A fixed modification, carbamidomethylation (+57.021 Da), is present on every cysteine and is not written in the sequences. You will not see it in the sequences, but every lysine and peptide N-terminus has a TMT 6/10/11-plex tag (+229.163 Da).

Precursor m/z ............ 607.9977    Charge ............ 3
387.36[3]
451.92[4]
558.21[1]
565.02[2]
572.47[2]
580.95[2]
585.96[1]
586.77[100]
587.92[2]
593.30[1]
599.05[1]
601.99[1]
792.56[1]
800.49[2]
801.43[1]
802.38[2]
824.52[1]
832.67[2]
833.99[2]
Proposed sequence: SEM[Oxidation]TPEELQKR
How sure: 90%
Next best: none
Modified residues: oxidation on M3
Molecular formula: C71[13C]8H134N18[15N]2O26S
Calculated mass: 1820.9708 Da
Mass error: +0.3 ppm
Bonds covered: 1 of 10
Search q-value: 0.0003
From protein: Small nuclear ribonucleoprotein Sm D2 (SNRPD2, P62316)
Location: 9-19
Order taken from the database: S1-T4, P5-R11
Ions assigned: {"565.02": "y7^2"}

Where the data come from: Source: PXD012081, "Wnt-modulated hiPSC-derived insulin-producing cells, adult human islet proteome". Taxonomy: Homo sapiens. Sample conditions: run type: fraction series; material: hiPSC-derived pancreatic endocrine cells and adult pancreatic islets (mixed in TMT pool); extract: basic pH reversed-phase peptide fraction. The enzyme used for digestion was trypsin. Spectra were recorded on Orbitrap Fusion using CID fragmentation. Fragment m/z values are accurate only to about 0.5.